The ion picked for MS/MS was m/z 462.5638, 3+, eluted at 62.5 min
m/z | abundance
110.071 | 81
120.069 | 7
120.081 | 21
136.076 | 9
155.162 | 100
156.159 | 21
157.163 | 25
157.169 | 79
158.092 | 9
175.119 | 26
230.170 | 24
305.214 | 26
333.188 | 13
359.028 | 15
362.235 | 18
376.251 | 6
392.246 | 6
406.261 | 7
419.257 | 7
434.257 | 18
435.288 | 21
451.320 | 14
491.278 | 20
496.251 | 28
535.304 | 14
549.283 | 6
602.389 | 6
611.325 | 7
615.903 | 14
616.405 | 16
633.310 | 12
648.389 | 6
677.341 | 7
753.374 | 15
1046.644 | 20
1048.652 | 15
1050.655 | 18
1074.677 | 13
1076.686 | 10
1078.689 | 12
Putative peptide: [TMTpro]-ADFDHYTGR, probability 0.99
Monoisotopic mass: 1384.6696 Da | Mass error: -0.0 ppm | Share of listed intensity explained: 34% | Protein: Pleckstrin homology-like domain family B member 2 (PHLDB2, Q86SQ0) | Residues: 126-134 | Order taken from the database: F3-D4, T7-G8
Annotation: [(110.071, "imm H"), (120.081, "imm F"), (136.076, "imm Y"), (158.092, "y1-NH3"), (175.119, "y1"), (305.214, "whole tag"), (333.188, "y3"), (376.251, "b1"), (491.278, "b2"), (496.251, "y4"), (633.310, "y5"), (753.374, "b4")]

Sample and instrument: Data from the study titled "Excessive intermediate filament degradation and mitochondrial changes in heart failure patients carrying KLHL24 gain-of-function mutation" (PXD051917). The sample originates from Homo sapiens. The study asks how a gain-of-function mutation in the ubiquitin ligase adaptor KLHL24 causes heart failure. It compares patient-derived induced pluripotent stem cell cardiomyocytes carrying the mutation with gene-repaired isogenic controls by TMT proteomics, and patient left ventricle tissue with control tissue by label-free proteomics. Cleavage enzyme: trypsin. Tandem mass spectra were obtained on Orbitrap Exploris 480 by means of HCD fragmentation.